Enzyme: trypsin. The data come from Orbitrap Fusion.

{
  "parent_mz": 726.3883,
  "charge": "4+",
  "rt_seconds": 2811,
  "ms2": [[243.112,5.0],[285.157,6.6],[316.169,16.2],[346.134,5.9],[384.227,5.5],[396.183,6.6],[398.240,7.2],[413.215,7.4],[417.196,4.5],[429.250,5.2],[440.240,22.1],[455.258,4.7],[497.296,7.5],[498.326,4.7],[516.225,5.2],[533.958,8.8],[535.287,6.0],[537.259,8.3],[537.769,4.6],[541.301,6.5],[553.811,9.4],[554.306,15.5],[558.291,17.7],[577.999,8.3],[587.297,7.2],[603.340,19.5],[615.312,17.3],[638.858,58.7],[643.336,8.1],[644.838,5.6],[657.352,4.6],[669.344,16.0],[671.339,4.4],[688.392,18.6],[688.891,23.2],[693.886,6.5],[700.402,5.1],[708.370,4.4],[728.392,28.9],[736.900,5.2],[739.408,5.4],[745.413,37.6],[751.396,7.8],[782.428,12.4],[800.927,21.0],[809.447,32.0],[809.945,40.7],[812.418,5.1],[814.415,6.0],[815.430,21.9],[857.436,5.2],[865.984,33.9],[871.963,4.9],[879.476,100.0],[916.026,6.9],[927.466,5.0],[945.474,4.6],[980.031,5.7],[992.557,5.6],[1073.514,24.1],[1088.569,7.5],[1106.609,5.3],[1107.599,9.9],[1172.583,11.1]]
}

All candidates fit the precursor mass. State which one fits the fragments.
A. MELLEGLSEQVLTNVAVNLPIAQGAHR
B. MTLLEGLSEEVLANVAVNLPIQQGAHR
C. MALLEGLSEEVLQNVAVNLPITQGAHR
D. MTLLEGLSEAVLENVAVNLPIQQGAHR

Option: C; peptide: MALLEGLSEEVLQNVAVNLPITQGAHR. Matches (b and y ions) = 1 for A, 3 for B, 22 for C and 3 for D.

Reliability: 99%
Peak labels:
879.476 y8+
638.858 y12++
809.945 y15++ 13C
745.413 y14++
865.984 y16++
809.447 y15++
728.392 b7+
1073.514 b10+
688.891 y13++ 13C
440.240 y4+
815.430 b8+
800.927 y15-NH3++
603.340 y11++
688.392 y13++
558.291 b5+
615.312 b6+
316.169 b3+
669.344 y6+
782.428 y7+
1172.583 b11+
553.811 y10++
413.215 int QNVA
398.240 int AVNL
285.157 int NVA
980.031 y18++
992.557 y9+
1106.609 y10+
736.900 y14-NH3++
429.250 b4+
700.402 a7+
455.258 int VLQN